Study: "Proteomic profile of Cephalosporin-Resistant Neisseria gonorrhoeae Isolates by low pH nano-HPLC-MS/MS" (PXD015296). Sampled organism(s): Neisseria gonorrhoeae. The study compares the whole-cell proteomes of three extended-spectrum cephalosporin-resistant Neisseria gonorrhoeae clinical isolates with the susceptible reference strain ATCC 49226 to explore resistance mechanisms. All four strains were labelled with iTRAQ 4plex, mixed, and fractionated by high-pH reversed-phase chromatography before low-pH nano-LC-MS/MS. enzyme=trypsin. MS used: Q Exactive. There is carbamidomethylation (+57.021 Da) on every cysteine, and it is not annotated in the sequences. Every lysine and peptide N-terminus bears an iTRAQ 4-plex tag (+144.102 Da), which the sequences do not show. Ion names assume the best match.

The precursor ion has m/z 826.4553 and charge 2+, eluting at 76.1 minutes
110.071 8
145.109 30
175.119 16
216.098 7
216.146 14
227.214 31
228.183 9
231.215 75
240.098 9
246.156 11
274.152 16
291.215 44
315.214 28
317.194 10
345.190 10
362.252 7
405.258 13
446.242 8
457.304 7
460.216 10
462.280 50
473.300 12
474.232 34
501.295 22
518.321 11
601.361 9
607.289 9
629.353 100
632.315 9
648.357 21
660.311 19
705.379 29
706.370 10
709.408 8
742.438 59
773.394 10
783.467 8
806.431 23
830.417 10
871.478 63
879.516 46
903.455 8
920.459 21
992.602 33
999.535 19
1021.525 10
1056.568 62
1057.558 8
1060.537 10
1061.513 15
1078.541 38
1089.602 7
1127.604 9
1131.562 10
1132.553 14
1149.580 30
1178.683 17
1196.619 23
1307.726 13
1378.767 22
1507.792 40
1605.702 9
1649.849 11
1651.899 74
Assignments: 175.119 is y(1); 709.408 is y(6); 879.516 is y(8); 992.602 is y(9); 1178.683 is y(10); 1307.726 is y(11); 1378.767 is y(12); 274.152 is b(1); 345.190 is b(2); 474.232 is b(3); 660.311 is b(4); 773.394 is b(5); 830.417 is b(6); 246.156 is a(1); 317.194 is a(2); 446.242 is a(3); 632.315 is a(4); 1651.899 is prec; 110.071 is imm. H; 145.109 is intact tag
Top hit: EAEWLGLNVIAHR - very high, 99%
Modified residues: only the fixed ones | Elemental formula: C72[13C]3H118N21[15N]O20 | Calculated monoisotopic mass: 1650.8964 Da | Share of listed intensity explained: 28% | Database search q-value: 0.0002